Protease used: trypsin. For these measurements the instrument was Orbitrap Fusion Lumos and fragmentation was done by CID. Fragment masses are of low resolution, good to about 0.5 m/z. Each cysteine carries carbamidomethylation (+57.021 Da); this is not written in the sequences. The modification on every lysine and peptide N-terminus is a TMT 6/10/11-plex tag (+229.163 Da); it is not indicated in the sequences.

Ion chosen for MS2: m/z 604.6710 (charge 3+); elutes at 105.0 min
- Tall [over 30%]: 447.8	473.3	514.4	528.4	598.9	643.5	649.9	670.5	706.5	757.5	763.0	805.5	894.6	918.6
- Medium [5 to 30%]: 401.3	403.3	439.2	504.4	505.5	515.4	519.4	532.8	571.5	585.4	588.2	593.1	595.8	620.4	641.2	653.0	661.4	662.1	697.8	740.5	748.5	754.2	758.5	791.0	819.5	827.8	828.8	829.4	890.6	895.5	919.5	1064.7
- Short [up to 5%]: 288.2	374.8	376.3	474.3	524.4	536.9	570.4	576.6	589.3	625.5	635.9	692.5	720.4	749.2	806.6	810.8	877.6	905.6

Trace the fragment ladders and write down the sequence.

Since the precursor at m/z 604.6710 has charge 3+, its neutral mass is 1810.991 Da.

y series read C-terminus first; origin at water plus a proton (19.018):
y2 288.2: +269.2 = a gap (could be L/I + R, in either order)
y3 401.3: +113.1 = L/I
y4 514.4: +113.1 = L/I
y5 643.5: +129.1 = E
y6 757.5: +114.0 = N
y7 894.6: +137.1 = H
y9 1064.7: +170.1 = a gap (could be A + V, or G + L/I, in either order)
From the final y ion to the full peptide (MH+): 747.3 = residues not identified by this step

Take a proton (1.007) as the start and read the b series from the N-terminus:
b2 473.3: +472.3 = a gap (could be D + Q, or E + N, or G + W, or R + S, after taking off the terminal +229.16, in either order)
b3 620.4: +147.1 = F
b4 748.5: +128.1 = Q
b5 805.5: +57.0 = G
b6 918.6: +113.1 = L/I

Sequence with mass gaps: (472.3 Da)FQGLHNELL(269.2 Da). Any L could be I.

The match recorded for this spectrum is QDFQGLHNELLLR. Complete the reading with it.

[TMT6plex]-QD weighs 472.248, for the gap of 472.3.
LR weighs 269.185, for the gap of 269.2.
Total: 1810.989 Da calculated, 1810.991 Da from the precursor.

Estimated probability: 99%
Assignments: [(288.2, "y2"), (401.3, "y3"), (403.3, "b5^2+"), (447.8, "y7^2+"), (473.3, "b2"), (474.3, "b2 iso1"), (504.4, "y8^2+"), (514.4, "y4"), (515.4, "y4 iso1"), (519.4, "b7-H2O^2+"), (528.4, "b7^2+"), (532.8, "y9^2+"), (585.4, "b8^2+"), (598.9, "precursor-H2O^3+"), (620.4, "b3"), (625.5, "y5-H2O"), (643.5, "y5"), (649.9, "b9^2+"), (670.5, "y11^2+"), (706.5, "b10^2+"), (740.5, "y6-NH3"), (748.5, "b4"), (757.5, "y6"), (758.5, "y6 iso1"), (763.0, "b11^2+"), (805.5, "b5"), (806.6, "b5 iso1"), (819.5, "b12^2+"), (894.6, "y7"), (895.5, "y7 iso1"), (918.6, "b6"), (919.5, "b6 iso1"), (1064.7, "y9")]